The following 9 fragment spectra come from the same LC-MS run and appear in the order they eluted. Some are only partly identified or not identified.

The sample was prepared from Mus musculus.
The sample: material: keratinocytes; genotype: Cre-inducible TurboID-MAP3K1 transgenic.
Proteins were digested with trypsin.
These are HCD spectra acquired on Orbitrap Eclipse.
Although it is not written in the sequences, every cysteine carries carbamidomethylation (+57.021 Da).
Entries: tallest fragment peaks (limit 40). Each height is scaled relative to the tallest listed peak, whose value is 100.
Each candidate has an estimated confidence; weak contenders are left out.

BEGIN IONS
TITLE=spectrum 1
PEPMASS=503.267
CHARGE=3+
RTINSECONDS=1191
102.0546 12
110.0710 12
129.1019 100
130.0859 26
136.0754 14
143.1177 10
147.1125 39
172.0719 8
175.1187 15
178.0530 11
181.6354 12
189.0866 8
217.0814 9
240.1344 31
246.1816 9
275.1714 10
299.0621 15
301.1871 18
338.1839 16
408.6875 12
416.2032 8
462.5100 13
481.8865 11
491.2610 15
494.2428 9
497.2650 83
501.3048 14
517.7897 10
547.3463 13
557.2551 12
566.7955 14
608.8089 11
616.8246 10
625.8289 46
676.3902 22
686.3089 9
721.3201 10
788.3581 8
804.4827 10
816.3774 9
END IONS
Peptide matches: {"EKSETEKETSLVK": "near certain, 99%"}
Mods: none
Peak annotations:
a1: 102.05
y1-H2O: 129.10
y1-NH3: 130.09
y1: 147.11
int TS: 189.09
int SE: 217.08
b2-H2O: 240.13
y2: 246.18
precursor-H2O 3+: 497.27
y9 2+: 517.79
y5: 547.35
b5-H2O: 557.26
y11-H2O 2+: 616.82
y11 2+: 625.83
y6: 676.39
y7: 804.48

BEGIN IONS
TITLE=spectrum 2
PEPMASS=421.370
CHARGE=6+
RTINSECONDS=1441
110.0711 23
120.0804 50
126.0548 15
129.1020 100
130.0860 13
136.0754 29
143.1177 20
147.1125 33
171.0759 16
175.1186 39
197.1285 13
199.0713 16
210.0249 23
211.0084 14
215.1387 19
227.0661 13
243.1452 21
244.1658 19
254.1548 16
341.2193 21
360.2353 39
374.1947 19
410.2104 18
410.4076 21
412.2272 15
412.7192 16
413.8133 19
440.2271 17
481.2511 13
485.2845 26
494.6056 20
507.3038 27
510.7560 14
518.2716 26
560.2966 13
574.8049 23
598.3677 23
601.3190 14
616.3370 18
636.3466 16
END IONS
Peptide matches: {"ESQDPHSIHDKELQDQEFGKR": "very likely, 90%"}
Mods: none
Peak annotations:
immonium H: 110.07
immonium F: 120.08
y1: 175.12
b2-H2O: 199.07
y4 2+: 254.15
y3: 360.24
y9 3+: 374.19
y4: 507.30
y5: 636.35

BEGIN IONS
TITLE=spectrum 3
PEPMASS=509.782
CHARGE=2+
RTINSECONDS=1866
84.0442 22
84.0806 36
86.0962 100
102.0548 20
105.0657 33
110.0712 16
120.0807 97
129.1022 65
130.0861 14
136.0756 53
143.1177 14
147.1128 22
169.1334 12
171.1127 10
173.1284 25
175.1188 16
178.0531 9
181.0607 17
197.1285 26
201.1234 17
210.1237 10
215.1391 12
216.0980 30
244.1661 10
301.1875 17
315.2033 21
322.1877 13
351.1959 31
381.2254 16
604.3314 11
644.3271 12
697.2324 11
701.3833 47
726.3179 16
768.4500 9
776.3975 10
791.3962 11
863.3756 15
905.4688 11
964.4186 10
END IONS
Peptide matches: {"IGFPSTTPAK": "near certain, 99%"}
Mods: none
Peak annotations:
immonium K-NH3: 84.08
immonium L/I: 86.10
immonium F: 120.08
y1-H2O: 129.10
y1-NH3: 130.09
a2: 143.12
y1: 147.11
b2: 171.11
y2-NH3: 201.12
y3: 315.20
y7 2+: 351.20
y6: 604.33
y7: 701.38
y9: 905.47

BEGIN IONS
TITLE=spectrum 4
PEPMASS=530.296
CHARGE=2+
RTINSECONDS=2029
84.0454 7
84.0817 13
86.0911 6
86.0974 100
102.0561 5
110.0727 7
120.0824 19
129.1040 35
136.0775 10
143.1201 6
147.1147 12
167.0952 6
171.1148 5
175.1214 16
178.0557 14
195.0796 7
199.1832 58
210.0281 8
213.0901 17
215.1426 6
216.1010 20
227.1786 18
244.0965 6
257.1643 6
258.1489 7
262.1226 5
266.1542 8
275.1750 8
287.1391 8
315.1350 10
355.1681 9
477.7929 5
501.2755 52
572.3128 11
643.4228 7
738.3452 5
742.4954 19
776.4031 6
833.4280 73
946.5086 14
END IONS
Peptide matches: {"ILGGFAPEQK": "near certain, 99%"}
Mods: none
Peak annotations:
immonium E-H2O: 84.05
immonium K-NH3: 84.08
immonium L/I: 86.10
immonium E: 102.06
immonium F: 120.08
y1-H2O: 129.10
int LG-CO: 143.12
y1: 147.11
int LG: 171.11
a2: 199.18
b2: 227.18
y2-H2O: 257.16
y2-NH3: 258.15
int GGF: 262.12
y2: 275.18
int PEQ: 355.17
y4: 501.28
y5: 572.31
y7: 776.40
y8: 833.43
y9: 946.51

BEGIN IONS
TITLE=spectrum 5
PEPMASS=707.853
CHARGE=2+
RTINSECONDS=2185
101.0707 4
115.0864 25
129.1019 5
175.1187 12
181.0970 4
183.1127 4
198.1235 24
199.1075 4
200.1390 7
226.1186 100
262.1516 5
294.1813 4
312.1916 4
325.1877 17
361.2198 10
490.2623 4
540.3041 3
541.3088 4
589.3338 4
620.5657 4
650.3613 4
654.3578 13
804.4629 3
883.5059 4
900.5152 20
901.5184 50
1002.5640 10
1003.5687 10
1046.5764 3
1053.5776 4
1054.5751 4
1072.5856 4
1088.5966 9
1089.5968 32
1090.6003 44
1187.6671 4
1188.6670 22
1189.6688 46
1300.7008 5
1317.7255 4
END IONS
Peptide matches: {"SQM[Oxidation]DGLIPGVEPR": "toss-up, 55%"}
Peak annotations:
immonium Q: 101.07
y1: 175.12
y6: 654.36

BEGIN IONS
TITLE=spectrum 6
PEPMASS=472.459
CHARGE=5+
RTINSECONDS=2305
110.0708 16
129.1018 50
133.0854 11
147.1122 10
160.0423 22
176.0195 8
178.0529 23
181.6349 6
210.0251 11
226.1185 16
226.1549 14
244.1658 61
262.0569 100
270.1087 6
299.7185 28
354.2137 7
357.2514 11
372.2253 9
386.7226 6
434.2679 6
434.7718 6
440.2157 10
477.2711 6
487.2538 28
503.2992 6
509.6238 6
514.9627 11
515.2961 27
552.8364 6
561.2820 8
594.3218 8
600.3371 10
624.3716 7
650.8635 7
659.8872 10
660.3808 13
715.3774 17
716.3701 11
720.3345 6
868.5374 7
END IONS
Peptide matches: {"GSKVDIDTPQVDVHGPDLKIPK": "very likely, 90%"}
Mods: none
Peak annotations:
immonium H: 110.07
y1-H2O: 129.10
y1: 147.11
y2-H2O: 226.15
y2: 244.17
int GPD: 270.11
y5 2+: 299.72
b4-H2O: 354.21
y3: 357.25
b4: 372.23
y8 2+: 434.27
y8 2+ isotope: 434.77
int PQVD: 440.22
b5: 487.25
y14 3+: 514.96
b6: 600.34
y12-NH3 2+: 650.86

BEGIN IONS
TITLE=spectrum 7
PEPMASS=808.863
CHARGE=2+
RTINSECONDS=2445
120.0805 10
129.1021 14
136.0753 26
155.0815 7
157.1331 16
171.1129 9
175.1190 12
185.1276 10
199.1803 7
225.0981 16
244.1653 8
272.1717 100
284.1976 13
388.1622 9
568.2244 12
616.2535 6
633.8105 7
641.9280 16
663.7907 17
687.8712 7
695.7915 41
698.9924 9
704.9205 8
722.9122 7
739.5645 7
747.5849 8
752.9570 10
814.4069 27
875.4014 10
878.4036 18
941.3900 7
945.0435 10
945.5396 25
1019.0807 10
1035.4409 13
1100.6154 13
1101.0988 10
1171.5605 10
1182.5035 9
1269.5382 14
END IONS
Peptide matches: {"AIYSFCSQICDPR": "near certain, 99%"}
Mods: only the fixed ones
Peak annotations:
immonium F: 120.08
immonium Y: 136.08
a2: 157.13
y1: 175.12
b2: 185.13
y2: 272.17
y7: 875.40
y8: 1035.44
y9: 1182.50
y10: 1269.54

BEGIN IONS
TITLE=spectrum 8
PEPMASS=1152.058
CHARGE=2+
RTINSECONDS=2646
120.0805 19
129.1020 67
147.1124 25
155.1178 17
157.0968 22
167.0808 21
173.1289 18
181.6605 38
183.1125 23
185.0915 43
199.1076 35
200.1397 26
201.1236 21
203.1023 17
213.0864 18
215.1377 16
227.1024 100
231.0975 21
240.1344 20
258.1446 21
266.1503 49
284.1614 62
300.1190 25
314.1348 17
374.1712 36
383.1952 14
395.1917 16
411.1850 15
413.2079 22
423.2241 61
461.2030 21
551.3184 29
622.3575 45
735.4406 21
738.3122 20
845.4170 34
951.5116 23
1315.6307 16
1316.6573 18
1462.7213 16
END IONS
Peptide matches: {"LSTEPSPEFSNYSEIAKFEK": "very likely, 90%"}
Mods: none
Peak annotations:
immonium F: 120.08
y1-H2O: 129.10
y1: 147.11
a2: 173.13
b2-H2O: 183.11
b2: 201.12
y2-H2O: 258.14
b3-H2O: 284.16
int EPS: 314.13
int PEF: 374.17
int EPSP: 411.19
b4-H2O: 413.21
y3: 423.22
int SPEF: 461.20
y4: 551.32
y5: 622.36
y6: 735.44
int PEFSNY: 738.31
y8: 951.51
y12: 1462.72

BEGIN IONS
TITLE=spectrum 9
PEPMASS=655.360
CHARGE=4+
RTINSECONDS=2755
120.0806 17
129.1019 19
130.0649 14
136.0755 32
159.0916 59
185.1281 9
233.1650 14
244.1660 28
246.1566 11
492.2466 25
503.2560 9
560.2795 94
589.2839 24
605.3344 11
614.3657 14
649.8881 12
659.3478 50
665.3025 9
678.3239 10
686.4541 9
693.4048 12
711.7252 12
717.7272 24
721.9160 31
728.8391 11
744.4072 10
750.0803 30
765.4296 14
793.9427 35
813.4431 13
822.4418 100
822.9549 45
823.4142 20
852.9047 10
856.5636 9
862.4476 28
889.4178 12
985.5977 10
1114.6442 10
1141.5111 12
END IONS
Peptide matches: {"IAWPPPAELGGSGSALEEGIKVSKPK": "near certain, 99%"}
Mods: none
Peak annotations:
y1-H2O: 129.10
immonium W: 159.09
b2: 185.13
y2: 244.17
int PPPAE: 492.25
int PPPAEL: 605.33
y11 2+: 614.37
y12 2+: 649.89
y6: 686.45
y13 2+: 693.40
y22 3+: 717.73
y14 2+: 721.92
y23 3+: 750.08
y15 2+: 765.43
y16 2+: 793.94
y17-H2O 2+: 813.44
y8: 856.56
b8: 862.45
y9: 985.60
y10: 1114.64